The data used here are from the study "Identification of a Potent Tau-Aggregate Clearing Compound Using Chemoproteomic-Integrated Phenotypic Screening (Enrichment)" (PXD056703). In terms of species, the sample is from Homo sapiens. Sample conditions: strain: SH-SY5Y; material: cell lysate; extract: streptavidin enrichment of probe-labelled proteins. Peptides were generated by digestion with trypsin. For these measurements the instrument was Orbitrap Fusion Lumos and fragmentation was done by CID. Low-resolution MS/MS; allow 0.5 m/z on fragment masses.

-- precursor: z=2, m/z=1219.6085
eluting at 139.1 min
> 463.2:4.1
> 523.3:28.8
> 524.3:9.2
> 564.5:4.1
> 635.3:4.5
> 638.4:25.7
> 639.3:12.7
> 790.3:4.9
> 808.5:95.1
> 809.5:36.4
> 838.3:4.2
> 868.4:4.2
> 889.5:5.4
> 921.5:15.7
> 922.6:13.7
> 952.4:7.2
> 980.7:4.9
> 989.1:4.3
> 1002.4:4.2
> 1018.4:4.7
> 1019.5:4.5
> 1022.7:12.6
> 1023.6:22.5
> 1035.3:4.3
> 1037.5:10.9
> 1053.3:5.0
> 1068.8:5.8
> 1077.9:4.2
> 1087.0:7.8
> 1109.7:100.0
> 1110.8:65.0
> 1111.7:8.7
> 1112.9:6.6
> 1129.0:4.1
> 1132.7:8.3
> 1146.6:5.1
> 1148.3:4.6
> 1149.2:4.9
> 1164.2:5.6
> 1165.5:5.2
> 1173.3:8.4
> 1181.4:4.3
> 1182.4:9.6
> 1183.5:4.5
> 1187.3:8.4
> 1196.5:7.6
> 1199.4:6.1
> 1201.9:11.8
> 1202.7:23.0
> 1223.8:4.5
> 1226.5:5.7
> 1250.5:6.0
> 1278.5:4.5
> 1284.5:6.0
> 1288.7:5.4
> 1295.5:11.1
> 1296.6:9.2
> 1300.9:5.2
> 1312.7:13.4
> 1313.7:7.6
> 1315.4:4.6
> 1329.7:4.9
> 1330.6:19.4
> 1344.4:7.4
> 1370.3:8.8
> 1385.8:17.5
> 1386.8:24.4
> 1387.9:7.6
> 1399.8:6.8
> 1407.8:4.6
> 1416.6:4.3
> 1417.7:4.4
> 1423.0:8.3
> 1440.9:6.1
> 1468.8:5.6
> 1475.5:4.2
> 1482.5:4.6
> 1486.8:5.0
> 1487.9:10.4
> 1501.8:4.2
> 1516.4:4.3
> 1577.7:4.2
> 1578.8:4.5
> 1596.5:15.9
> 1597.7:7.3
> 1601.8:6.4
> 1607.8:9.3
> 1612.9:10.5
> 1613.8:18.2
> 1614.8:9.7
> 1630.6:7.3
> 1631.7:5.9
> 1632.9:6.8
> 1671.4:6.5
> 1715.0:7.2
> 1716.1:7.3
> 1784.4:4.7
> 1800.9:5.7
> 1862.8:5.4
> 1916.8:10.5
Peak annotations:
y2: 523.3
y3: 638.4
y5: 808.5
y6: 921.5
y7: 1022.7
y8: 1109.7
y10: 1385.8
y11: 1486.8
y13: 1715.0
b4: 463.2
b7: 838.3
b8: 952.4
b11: 1329.7
b12: 1416.6
b14: 1630.6
b16: 1800.9
y11-H2O: 1468.8
b9-H2O: 1035.3
b10-NH3: 1199.4
b14-H2O: 1612.9
b14-NH3: 1613.8
y2 M+1: 524.3
y3 M+1: 639.3
y5 M+1: 809.5
y8 M+1: 1110.8
b12 M+1: 1417.7
b14-NH3 M+1: 1614.8
b14 M+1: 1631.7
y13 M+1: 1716.1
Potential peptides:
  FAEDNFNNTYISTIGIDFK[+229.1629] | 99%
PTMs: a TMT 6/10/11-plex tag on K19 | Chemical formula: C109[13C]4H165N24[15N]O35 | Calculated mass: 2437.2004 Da | Precursor error: +0.8 ppm | Intensity explained: 50% | From protein: Ras-related protein Rab-13 (RAB13, P51153) | Species: Homo sapiens